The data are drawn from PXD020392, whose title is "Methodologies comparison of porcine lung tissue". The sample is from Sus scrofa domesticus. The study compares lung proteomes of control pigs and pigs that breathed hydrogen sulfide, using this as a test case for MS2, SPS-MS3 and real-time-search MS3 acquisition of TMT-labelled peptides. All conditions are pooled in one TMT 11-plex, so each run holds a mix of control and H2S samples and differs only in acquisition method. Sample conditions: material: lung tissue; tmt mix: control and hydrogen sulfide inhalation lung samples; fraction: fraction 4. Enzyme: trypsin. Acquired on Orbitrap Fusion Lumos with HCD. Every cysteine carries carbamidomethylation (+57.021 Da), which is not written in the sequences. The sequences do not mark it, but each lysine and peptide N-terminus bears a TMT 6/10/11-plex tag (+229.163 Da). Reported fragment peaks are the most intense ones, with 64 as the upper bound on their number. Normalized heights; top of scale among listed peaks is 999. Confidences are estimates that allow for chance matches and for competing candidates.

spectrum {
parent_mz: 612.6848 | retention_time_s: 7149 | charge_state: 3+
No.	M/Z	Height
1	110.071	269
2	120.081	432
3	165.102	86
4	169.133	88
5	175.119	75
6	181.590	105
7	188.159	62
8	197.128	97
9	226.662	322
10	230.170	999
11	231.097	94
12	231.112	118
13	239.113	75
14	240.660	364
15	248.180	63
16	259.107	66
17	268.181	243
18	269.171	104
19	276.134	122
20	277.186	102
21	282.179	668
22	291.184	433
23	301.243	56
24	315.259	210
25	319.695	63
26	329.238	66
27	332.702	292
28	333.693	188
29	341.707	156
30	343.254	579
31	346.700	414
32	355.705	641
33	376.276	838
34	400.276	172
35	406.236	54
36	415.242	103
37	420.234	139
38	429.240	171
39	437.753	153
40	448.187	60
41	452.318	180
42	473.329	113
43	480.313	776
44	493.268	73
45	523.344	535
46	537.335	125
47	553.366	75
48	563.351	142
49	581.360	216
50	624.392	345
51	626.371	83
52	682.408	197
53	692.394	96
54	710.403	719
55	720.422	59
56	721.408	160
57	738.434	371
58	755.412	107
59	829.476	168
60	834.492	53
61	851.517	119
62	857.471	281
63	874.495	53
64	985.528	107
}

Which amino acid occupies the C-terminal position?
K, that is, lysine.

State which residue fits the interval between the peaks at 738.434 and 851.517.
The gap comes to 113.083. The residue that fits is leucine or isoleucine (L/I), residue mass 113.084.

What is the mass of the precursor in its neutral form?
The neutral mass is 1835.033 Da, from (m/z − 1.00728) × 3.

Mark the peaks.
376.28 is y1 +K | 523.34 is y2 +F | 624.39 is y3 +T | 738.43 is y4 +N | 851.52 is y5 +L | 343.25 is b1 +L | 480.31 is b2 +H | 240.66 is b2++ | 581.36 is b3 +T | 291.18 is b3++ | 710.40 is b4 +E | 355.71 is b4++ | 857.47 is b5 +F | 429.24 is b5++ | 985.53 is b6 +Q | 493.27 is b6++ | 720.42 is y4-H2O | 721.41 is y4-NH3 | 834.49 is y5-NH3 | 563.35 is b3-H2O | 282.18 is b3-H2O++ | 692.39 is b4-H2O | 346.70 is b4-H2O++ | 420.23 is b5-H2O++ | 315.26 is a1 | 452.32 is a2 | 553.37 is a3 | 682.41 is a4 | 829.48 is a5 | 231.10 is int. TE | 239.11 is int. HT | 276.13 is int. FQ | 110.07 is imm. H | 120.08 is imm. F | 230.17 is tag ion

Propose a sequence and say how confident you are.
LHTEFQLNTFK [almost certain]

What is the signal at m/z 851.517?
The m/z 851.517 peak is y5, meaning the last 5 residues (LNTFK), charge 1+.

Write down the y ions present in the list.
y1, y2, y3, y4 and y5.

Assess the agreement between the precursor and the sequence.
Theoretical m/z = 612.6855, thus error = -1.2 ppm.

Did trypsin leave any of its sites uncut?
No.